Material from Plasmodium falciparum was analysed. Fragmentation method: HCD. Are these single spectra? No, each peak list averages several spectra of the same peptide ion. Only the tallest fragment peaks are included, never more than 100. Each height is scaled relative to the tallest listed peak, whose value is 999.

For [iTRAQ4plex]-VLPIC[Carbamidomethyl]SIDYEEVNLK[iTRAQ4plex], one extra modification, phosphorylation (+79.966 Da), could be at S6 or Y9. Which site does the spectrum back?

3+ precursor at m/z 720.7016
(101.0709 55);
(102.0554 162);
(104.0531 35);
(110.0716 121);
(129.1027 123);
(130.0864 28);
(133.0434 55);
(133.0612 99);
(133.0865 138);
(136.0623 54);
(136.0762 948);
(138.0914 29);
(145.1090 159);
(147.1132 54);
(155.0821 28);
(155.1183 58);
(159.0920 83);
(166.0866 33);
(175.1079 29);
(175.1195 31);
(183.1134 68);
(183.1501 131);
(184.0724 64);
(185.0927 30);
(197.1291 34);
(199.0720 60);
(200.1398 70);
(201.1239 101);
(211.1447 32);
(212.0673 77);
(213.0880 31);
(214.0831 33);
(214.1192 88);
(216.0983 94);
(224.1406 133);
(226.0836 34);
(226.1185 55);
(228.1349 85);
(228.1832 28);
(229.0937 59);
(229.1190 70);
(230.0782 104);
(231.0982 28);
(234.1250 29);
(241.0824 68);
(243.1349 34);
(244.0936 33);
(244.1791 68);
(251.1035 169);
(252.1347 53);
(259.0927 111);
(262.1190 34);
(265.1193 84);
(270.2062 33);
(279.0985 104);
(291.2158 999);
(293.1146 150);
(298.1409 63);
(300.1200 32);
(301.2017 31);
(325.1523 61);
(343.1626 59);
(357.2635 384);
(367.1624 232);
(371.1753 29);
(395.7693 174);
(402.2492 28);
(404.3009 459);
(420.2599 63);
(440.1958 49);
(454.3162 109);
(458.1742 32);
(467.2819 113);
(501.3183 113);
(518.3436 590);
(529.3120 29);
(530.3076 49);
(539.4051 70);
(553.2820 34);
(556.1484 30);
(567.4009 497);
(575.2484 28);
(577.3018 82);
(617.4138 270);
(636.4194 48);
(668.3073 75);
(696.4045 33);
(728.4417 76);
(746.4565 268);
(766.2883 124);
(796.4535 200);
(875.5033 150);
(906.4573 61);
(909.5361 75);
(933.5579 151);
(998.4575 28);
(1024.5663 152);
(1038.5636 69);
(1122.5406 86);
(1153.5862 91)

S6 accounts for y8++ at 577.3018, b8 at 1122.5406 and y8 at 1153.5862, which Y9 cannot do. Site: S6. Peptide: [iTRAQ4plex]-VLPIC[Carbamidomethyl]S[Phospho]IDYEEVNLK[iTRAQ4plex].

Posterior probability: 99%
Peak labels: 102.06 is imm. E, 133.04 is imm. C(cam), 136.08 is imm. Y, 145.11 is cleaved tag, 183.15 is int. LP-CO, 200.14 is int. NL-CO, 201.12 is int. ID-CO, 211.14 is int. LP, 214.12 is int. VN, 228.13 is int. NL, 229.12 is int. ID, 231.10 is int. EE-CO, 241.08 is int. EE-H2O, 244.18 is b1, 251.10 is int. DY-CO, 259.09 is int. EE, 265.12 is int. YE-CO, 279.10 is int. DY, 291.22 is y1, 293.11 is int. YE, 325.15 is int. EVN-H2O, 343.16 is int. EVN, 357.26 is b2, 371.18 is int. PIC[Carbamidomethyl], 404.30 is y2, 454.32 is b3, 501.32 is y3-NH3, 518.34 is y3, 539.41 is a4, 556.15 is int. C[Carbamidomethyl]S[Phospho]ID, 567.40 is b4, 577.30 is y8++, 617.41 is y4, 728.44 is y5-H2O, 746.46 is y5, 766.29 is int. PIC[Carbamidomethyl]S[Phospho]ID, 796.45 is b6-H3PO4, 875.50 is y6, 909.54 is b7-H3PO4, 1024.57 is b8-H3PO4, 1038.56 is y7, 1122.54 is b8, 1153.59 is y8